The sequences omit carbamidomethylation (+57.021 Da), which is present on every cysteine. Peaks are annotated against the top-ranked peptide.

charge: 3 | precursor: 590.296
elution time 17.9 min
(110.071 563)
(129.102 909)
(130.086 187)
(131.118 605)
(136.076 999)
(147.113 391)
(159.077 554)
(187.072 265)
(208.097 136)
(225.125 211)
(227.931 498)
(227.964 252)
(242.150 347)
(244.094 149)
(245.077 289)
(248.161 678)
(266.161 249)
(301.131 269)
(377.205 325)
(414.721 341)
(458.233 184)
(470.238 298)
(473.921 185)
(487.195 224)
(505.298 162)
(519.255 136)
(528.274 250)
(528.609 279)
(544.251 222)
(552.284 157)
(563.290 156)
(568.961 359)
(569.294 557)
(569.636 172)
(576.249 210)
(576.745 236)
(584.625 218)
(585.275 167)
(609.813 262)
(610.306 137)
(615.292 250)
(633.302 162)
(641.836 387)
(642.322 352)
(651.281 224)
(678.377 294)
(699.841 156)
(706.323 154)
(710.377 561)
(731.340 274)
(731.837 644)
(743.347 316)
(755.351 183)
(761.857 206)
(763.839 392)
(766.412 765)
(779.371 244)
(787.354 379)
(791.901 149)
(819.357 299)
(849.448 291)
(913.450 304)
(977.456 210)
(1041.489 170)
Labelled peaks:
147.113 y1 +K
248.161 y2 +T
377.205 y3 +E
505.298 y4 +K
766.412 y7 +GGF
913.450 y8 +M(ox)
641.836 y11 2+ +KQI
710.377 y12 2+ +H
473.921 y12 3+
791.901 y13 2+ +Y
528.274 y13 3+
187.072 b2 +DA
487.195 b4 +YH
615.292 b5 +K
743.347 b6 +Q
129.102 y1-H2O
130.086 y1-NH3
849.448 y8-CH4SO
569.294 y10-NH3 2+
678.377 y12-CH4SO 2+
159.077 a2
568.961 precursor-CH4SO 3+
584.625 precursor-NH3 3+
110.071 H immonium
136.076 Y immonium
528.609 y13 3+ isotope
Call: DAYHKQIM(ox)GGFKETK 99%
Molecular formula: C78H121N21O24S; Explained intensity: 52%; Bond coverage: 11 of 14; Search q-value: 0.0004; Order not fixed by the main ion series: D1-A2, G9-F11

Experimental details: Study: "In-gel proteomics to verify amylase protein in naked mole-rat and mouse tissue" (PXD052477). Organisms in this study: Mus musculus and Heterocephalus glaber. Experimental condition: extract: in-gel tryptic digest. The digest was prepared with trypsin. For these measurements the instrument was Orbitrap Exploris 480 and fragmentation was done by HCD.